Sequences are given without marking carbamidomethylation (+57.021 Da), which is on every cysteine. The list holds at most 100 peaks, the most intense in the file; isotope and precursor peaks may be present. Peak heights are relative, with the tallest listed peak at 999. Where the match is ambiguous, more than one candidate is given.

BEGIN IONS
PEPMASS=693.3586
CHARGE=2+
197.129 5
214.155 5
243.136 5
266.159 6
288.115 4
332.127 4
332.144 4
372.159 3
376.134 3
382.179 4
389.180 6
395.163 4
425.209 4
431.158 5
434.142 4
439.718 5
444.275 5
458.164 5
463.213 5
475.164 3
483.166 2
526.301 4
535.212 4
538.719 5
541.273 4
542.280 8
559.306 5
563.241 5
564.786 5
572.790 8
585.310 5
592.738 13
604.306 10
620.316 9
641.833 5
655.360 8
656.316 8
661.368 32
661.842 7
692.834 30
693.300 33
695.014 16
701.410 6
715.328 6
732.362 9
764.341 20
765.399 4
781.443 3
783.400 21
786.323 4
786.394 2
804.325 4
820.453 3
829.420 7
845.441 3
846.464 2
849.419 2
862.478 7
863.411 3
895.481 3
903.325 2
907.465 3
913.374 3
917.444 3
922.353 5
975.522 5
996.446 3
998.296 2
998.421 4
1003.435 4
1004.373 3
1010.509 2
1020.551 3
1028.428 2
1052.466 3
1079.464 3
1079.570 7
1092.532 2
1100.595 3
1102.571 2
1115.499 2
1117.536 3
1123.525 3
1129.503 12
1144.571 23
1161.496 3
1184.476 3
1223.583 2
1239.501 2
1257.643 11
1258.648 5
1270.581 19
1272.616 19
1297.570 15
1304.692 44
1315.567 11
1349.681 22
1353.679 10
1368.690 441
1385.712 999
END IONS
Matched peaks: y4 = 541.273; y6 = 783.400; y8 = 1144.571; y8++ = 572.790; y9 = 1257.643; b3 = 389.180; b5 = 732.362; b6 = 845.441; b9++ = 620.316; y2-H2O = 266.159; y6-H2O = 765.399; b3-NH3 = 372.159; b4-H2O = 585.310; b5-NH3 = 715.328; b6-CH4SO = 781.443; a2 = 214.155; p = 1385.712; y9 13C = 1258.648
Top candidate: QIM[+15.9949]K[+86.0368]EIQEHK
Chance of being right: 0.40
Next best: anything else [0.60]
Precursor neutral mass: 1384.703 Da

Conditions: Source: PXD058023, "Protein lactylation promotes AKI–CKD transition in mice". The sample was taken from Mus musculus. Recorded for this sample: material: kidney. For digestion, trypsin was used. Instrument used: timsTOF Pro. The peak lists were processed by MaxQuant, which moves fragments of known charge to their 1+ m/z.